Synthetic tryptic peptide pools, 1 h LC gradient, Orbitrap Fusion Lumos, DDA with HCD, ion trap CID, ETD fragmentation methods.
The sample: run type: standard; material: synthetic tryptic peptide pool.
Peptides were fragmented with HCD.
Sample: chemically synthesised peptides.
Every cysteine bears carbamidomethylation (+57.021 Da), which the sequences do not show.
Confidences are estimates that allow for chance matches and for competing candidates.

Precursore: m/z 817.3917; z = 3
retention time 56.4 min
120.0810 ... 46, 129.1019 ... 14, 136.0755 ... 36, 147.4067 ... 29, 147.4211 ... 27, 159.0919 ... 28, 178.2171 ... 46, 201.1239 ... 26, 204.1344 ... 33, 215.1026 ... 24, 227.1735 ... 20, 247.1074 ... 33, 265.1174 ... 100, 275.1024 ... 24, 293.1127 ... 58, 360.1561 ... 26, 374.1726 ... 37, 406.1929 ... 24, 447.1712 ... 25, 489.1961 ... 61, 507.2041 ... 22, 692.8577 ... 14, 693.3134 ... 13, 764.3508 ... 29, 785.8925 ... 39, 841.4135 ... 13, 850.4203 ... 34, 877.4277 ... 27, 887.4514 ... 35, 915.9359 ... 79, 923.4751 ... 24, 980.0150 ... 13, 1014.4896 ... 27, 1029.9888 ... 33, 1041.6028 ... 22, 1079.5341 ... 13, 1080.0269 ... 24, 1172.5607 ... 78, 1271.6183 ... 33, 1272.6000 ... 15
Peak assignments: 204.1344 -> y2 +GK; 406.1929 -> y4 +SD; 693.3134 -> y7 +TGE; 764.3508 -> y8 +A; 877.4277 -> y9 +L; 1014.4896 -> y10 +H; 1172.5607 -> y12 +GT; 1271.6183 -> y13 +V; 692.8577 -> y14++ +L; 785.8925 -> y15++ +W; 850.4203 -> y16++ +E; 915.9359 -> y17++ +M; 1029.9888 -> y19++ +DI; 1079.5341 -> y20++ +V; 293.1127 -> b2 +EY; 507.2041 -> b4 +VD; 129.1019 -> y1-H2O; 841.4135 -> y16-H2O++; 275.1024 -> b2-H2O; 374.1726 -> b3-H2O; 489.1961 -> b4-H2O; 265.1174 -> a2; 215.1026 -> internal-VD; 360.1561 -> internal-DIM; 447.1712 -> internal-MEW; 136.0755 -> Imm-Y; 159.0919 -> Imm-W; 1080.0269 -> y20++ iso1
Putative peptide: EYVDIMEWLVGTHLATGESDGK
Certainty: 99%
Precursor mass error: +2.5 ppm | Bonds covered: 15 of 21 | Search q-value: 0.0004 | Order not fixed by the main ion series: E1-Y2, G11-T12, T16-E18, S19-D20, G21-K22